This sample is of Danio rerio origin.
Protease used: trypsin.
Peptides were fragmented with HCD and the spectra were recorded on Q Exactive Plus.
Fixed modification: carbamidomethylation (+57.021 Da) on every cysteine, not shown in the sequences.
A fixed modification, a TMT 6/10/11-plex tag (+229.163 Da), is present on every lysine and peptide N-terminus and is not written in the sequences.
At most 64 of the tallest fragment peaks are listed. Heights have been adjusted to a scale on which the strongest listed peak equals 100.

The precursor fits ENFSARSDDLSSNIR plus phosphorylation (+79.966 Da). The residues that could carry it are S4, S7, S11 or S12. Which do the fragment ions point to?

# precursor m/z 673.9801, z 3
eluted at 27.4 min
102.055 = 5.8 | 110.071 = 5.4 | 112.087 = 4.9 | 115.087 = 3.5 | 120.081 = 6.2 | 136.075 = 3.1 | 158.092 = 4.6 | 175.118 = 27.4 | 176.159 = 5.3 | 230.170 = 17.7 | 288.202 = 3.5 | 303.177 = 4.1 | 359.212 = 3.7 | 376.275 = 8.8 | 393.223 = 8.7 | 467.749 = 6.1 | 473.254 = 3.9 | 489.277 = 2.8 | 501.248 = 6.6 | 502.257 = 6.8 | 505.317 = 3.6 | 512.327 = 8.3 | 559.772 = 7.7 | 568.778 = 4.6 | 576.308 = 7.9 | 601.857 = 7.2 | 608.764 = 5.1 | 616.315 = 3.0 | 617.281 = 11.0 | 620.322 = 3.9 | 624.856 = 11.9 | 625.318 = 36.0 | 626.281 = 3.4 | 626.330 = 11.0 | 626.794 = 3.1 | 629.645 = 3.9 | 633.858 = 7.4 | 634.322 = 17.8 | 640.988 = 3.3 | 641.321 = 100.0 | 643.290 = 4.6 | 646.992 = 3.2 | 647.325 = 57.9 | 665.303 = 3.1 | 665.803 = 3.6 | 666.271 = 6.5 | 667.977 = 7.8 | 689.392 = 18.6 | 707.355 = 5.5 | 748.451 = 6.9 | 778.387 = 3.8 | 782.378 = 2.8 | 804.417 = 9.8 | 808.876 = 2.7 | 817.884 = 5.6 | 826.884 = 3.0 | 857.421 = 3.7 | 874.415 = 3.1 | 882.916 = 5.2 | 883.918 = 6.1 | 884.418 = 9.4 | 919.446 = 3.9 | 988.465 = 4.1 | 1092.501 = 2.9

When tested against b6²⁺ at 467.749, b4 at 707.355 and b5 at 778.387, the placement at S7 holds and the placement at S4 does not. Placement on S7 fits y5 at 576.308, y6 at 689.392 and y7 at 804.417; placement on S11 does not. ion(s): y5 at 576.308, y6 at 689.392 and y7 at 804.417 | fits: S7 | does not fit: S12. Localized to S7: ENFSARS(+79.97)DDLSSNIR.

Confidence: firm
Fragment assignments:
m/z 102.055: Imm-E
m/z 112.087: Imm-R-NH3
m/z 120.081: Imm-F
m/z 158.092: y1-NH3
m/z 175.118: y1
m/z 230.170: intact tag
m/z 288.202: y2
m/z 359.212: b1
m/z 467.749: b6²⁺
m/z 473.254: b2
m/z 489.277: y4
m/z 502.257: b7-H3PO4²⁺
m/z 559.772: b8-H3PO4²⁺
m/z 576.308: y5
m/z 608.764: b8²⁺
m/z 617.281: b9-H3PO4²⁺
m/z 620.322: b3
m/z 641.321: precursor-H3PO4³⁺
m/z 666.271: b9²⁺
m/z 667.977: precursor-H2O³⁺
m/z 689.392: y6
m/z 707.355: b4
m/z 778.387: b5
m/z 782.378: y14-H3PO4²⁺
m/z 804.417: y7
m/z 817.884: b13-H3PO4²⁺
m/z 919.446: y8
m/z 988.465: y9-H3PO4